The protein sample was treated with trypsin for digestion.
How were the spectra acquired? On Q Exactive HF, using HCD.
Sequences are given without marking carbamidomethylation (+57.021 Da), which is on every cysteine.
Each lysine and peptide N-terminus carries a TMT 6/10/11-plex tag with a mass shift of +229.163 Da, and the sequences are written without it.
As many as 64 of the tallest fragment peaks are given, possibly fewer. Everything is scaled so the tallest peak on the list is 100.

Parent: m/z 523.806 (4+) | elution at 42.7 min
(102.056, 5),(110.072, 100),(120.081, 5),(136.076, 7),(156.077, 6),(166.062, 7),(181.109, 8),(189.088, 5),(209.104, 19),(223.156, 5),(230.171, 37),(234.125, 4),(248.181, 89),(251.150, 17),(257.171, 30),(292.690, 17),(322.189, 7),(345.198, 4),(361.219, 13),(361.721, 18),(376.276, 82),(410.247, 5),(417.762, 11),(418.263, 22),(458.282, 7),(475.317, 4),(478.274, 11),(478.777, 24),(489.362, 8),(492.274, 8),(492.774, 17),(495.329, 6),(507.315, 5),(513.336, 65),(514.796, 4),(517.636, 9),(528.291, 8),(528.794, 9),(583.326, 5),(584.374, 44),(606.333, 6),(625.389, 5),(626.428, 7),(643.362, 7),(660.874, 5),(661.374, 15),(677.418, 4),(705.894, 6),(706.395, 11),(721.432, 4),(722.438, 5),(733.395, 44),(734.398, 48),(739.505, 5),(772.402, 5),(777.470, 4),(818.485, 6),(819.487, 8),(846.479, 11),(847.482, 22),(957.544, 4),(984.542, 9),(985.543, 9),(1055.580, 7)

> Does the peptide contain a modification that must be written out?
Negative.

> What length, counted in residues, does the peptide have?
Residues: 14.

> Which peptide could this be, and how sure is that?
DLQGEAPYHLLHLK [99%]

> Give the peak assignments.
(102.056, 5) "immonium E",(110.072, 100) "immonium H",(120.081, 5) "?",(136.076, 7) "immonium Y",(156.077, 6) "?",(166.062, 7) "?",(181.109, 8) "?",(189.088, 5) "?",(209.104, 19) "?",(223.156, 5) "?",(230.171, 37) "intact tag",(234.125, 4) "?",(248.181, 89) "?",(251.150, 17) "?",(257.171, 30) "?",(292.690, 17) "?",(322.189, 7) "?",(345.198, 4) "b1",(361.219, 13) "?",(361.721, 18) "?",(376.276, 82) "y1",(410.247, 5) "?",(417.762, 11) "?",(418.263, 22) "?",(458.282, 7) "b2",(475.317, 4) "?",(478.274, 11) "?",(478.777, 24) "?",(489.362, 8) "y2",(492.274, 8) "?",(492.774, 17) "?",(495.329, 6) "y6++",(507.315, 5) "?",(513.336, 65) "?",(514.796, 4) "?",(517.636, 9) "?",(528.291, 8) "?",(528.794, 9) "?",(583.326, 5) "?",(584.374, 44) "?",(606.333, 6) "?",(625.389, 5) "y8++",(626.428, 7) "?",(643.362, 7) "b4",(660.874, 5) "?",(661.374, 15) "?",(677.418, 4) "?",(705.894, 6) "?",(706.395, 11) "?",(721.432, 4) "?",(722.438, 5) "?",(733.395, 44) "?",(734.398, 48) "?",(739.505, 5) "y4",(772.402, 5) "b5",(777.470, 4) "?",(818.485, 6) "?",(819.487, 8) "?",(846.479, 11) "?",(847.482, 22) "?",(957.544, 4) "?",(984.542, 9) "?",(985.543, 9) "?",(1055.580, 7) "?"

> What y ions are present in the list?
y1, y2, y4, y6 and y8.